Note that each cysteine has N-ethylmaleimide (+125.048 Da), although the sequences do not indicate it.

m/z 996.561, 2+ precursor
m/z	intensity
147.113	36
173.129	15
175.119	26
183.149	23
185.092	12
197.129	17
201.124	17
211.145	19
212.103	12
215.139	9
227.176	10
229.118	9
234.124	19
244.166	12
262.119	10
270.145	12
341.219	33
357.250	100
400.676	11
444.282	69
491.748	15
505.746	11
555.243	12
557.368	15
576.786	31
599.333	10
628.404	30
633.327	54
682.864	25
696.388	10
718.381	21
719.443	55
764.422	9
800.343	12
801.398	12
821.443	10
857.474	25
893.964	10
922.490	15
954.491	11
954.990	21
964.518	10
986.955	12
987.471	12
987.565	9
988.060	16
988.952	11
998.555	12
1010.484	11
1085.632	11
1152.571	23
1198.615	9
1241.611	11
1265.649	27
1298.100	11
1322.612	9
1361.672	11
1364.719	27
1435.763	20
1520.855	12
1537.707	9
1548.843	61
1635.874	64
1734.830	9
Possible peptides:
- (+26.02)-VANEDVRDINLVAISPLK - 65%
Identified fragments:
y1: 147.113
internal IS-CO: 173.129
internal PL-CO: 183.149
internal SP: 185.092
b2: 197.129
internal IS: 201.124
internal PL: 211.145
internal DI: 229.118
internal INL: 341.219
y3: 357.250
y4: 444.282
b5: 555.243
y5: 557.368
b10^2: 576.786
y6: 628.404
b11^2: 633.327
b12^2: 682.864
b13^2: 718.381
y13^2: 719.443
prec-H2O^2: 987.565
prec-H2O^2 iso1: 988.060
b10: 1152.571
b11: 1265.649
b12: 1364.719
b13: 1435.763
a14: 1520.855
b14: 1548.843
b15: 1635.874

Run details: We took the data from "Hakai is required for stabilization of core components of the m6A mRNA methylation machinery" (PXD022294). Taxon: Drosophila melanogaster. Experimental condition: strain: S2R+; material: cells; genotype: control knockdown (lacZ dsRNA). Proteolysis was carried out with trypsin. Acquisition: HCD on Q Exactive Plus.